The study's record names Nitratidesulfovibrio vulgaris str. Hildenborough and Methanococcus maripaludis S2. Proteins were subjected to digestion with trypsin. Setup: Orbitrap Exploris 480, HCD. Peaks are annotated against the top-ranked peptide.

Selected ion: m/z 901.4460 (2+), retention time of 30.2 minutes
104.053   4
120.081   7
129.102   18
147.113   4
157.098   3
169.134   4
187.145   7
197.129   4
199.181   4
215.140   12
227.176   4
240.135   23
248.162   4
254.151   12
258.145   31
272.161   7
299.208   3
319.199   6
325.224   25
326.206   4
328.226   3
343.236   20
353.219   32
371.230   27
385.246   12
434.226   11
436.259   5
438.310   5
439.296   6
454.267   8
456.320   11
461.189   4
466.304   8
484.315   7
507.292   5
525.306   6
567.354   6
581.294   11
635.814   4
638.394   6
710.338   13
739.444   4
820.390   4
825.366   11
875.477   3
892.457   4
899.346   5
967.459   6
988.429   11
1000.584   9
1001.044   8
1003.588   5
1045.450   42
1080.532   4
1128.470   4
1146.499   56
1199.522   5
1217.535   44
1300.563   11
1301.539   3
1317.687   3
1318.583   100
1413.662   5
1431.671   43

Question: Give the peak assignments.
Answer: y1 +K 147.113, y2 +T 248.162, y3 +A 319.199, y4 +D 434.226, y5 +F 581.294, y6 +E 710.338, y7 +D 825.366, y8 +Y 988.429, y9 +G 1045.450, y10 +T 1146.499, y11 +A 1217.535, y12 +T 1318.583, y13 +I 1431.671, b2 +VG 157.098, b3 +T 258.145, b4 +I 371.230, b5 +I 484.315, y11-H2O 1199.522, y12-H2O 1300.563, y13-H2O 1413.662, b3-H2O 240.135, b4-H2O 353.219, b5-H2O 466.304, b6-H2O 567.354, b7-H2O 638.394, b8-H2O 739.444, a2 129.102, a4 343.236, a5 456.320, int(TI-CO) 187.145, int(TI-H2O) 197.129, int(II-CO) 199.181, int(TI) 215.140, int(II) 227.176, int(GTI-H2O) 254.151, int(GTI) 272.161, int(TII) 328.226, int(GTII) 385.246, F immonium 120.081

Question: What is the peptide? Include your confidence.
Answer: VGTIITATGYDEFDATK, probability 0.99

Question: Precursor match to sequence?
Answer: The error is -0.4 ppm, given a calculated m/z of 901.4464.